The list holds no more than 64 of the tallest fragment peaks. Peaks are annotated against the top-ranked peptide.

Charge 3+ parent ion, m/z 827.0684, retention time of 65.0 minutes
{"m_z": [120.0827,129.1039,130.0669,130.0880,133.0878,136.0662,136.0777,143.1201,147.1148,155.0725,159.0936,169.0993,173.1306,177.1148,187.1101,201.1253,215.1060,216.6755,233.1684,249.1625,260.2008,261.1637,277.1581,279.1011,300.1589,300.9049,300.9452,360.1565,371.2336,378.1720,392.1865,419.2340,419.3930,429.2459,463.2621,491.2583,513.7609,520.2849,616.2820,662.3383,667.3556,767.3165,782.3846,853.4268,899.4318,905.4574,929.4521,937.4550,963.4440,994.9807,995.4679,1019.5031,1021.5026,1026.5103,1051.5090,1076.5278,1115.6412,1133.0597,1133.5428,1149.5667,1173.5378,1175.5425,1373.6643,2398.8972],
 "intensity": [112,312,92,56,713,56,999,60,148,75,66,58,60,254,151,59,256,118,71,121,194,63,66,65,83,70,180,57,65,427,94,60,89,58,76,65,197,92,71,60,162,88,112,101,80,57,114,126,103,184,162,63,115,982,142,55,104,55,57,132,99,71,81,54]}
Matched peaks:
| m/z | ion |
|---|---|
| 147.1148 | y1 |
| 260.2008 | y2 |
| 520.2849 | y4 |
| 667.3556 | y5 |
| 782.3846 | y6 |
| 929.4521 | y7 |
| 1026.5103 | y8 |
| 513.7609 | y8++ |
| 1173.5378 | y9 |
| 1373.6643 | y11 |
| 937.4550 | y15++ |
| 994.9807 | y16++ |
| 1051.5090 | y17++ |
| 1133.0597 | y18++ |
| 215.1060 | b2 |
| 378.1720 | b3 |
| 491.2583 | b4 |
| 129.1039 | y1-H2O |
| 130.0880 | y1-NH3 |
| 371.2336 | y3-H2O |
| 905.4574 | y15-CH4SO++ |
| 360.1565 | b3-H2O |
| 1175.5425 | b10-H2O |
| 187.1101 | a2 |
| 463.2621 | a4 |
| 173.1306 | int. SL-CO |
| 201.1253 | int. SL |
| 249.1625 | int. YL-CO |
| 277.1581 | int. YL |
| 279.1011 | int. DY |
| 392.1865 | int. DYL |
| 767.3165 | int. PFDFME |
| 120.0827 | imm F |
| 136.0777 | imm Y |
| 159.0936 | imm W |
Peptide call: VDYLDGEKWSLM(+15.99)PFDFMELK (very high)
Precursor error: +14.0 ppm
Explained intensity: 65%
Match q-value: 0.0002
Protein match: Alpha,alpha-phosphotrehalase (treC, A0A7Z8D0K5)
Position in protein: 280-299
Order taken from the database: V1-D2, G6-W9, S10-L11, M17-E18

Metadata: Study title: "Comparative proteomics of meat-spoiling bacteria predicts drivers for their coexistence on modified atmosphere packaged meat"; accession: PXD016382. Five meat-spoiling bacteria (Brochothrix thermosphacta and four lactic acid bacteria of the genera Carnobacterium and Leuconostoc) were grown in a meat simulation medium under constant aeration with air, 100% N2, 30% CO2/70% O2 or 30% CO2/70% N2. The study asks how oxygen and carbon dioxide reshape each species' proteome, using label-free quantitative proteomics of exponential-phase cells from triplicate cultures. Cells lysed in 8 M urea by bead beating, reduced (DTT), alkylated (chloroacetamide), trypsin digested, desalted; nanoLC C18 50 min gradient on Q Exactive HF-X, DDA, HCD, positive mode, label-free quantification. Experimental condition: material: bacterial cells; medium: meat simulation medium; time: exponential growth phase. Digestion was done with trypsin. Instrument and fragmentation method: Q Exactive HF-X, HCD.